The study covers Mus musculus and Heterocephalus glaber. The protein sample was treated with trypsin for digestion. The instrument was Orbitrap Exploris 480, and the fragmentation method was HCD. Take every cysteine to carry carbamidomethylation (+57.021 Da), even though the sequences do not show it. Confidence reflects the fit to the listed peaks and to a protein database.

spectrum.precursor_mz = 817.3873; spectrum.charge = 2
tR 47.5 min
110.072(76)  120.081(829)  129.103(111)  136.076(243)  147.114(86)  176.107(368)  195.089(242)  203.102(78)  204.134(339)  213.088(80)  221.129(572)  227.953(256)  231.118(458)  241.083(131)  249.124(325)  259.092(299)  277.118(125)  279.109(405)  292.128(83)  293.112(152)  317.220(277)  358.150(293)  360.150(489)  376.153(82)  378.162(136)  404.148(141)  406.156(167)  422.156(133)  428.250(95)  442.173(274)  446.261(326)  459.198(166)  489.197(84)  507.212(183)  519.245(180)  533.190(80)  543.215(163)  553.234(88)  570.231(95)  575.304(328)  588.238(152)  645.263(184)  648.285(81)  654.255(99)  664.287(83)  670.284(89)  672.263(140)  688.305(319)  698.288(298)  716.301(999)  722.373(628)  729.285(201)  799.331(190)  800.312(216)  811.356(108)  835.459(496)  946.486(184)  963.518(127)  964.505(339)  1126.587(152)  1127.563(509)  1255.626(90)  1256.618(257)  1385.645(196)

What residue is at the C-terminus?
Lysine (K).

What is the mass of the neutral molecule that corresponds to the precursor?
Using (m/z − 1.00728) × 2, the mass is 1632.760 Da.

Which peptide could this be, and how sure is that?
FTEEYQ(deam)LFEELGK
ID confidence: fairly confident

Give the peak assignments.
120.081: F immonium
722.373: y6
221.129: a2
1127.563: y9
835.459: y7
360.150: b3-H2O
204.134: y2
964.505: y8
575.304: y5
446.261: y4
249.124: b2
259.092: int(EE)
317.220: y3
1256.618: y10
136.076: Y immonium
1385.645: y11
946.486: y8-H2O
507.212: b4
519.245: int(Q(deam)LFE)
293.112: int(EY)
404.148: int(EEY-H2O)
378.162: b3
422.156: int(EEY)
241.083: int(EE-H2O)
277.118: int(FE)
129.103: y1-H2O
428.250: y4-H2O
670.284: b5
147.114: y1
489.197: b4-H2O

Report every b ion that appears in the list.
b2, b3, b4 and b5.

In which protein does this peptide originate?
Calcium/calmodulin-dependent protein kinase type II subunit alpha (Camk2a, P11798, Mus musculus), residues 9 to 21 (not unique: other genes encoding it, 2).

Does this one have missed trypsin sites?
Count: 0.

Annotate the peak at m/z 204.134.
The signal at m/z 204.134 corresponds to y2, namely the last 2 residues (GK), charge 1+.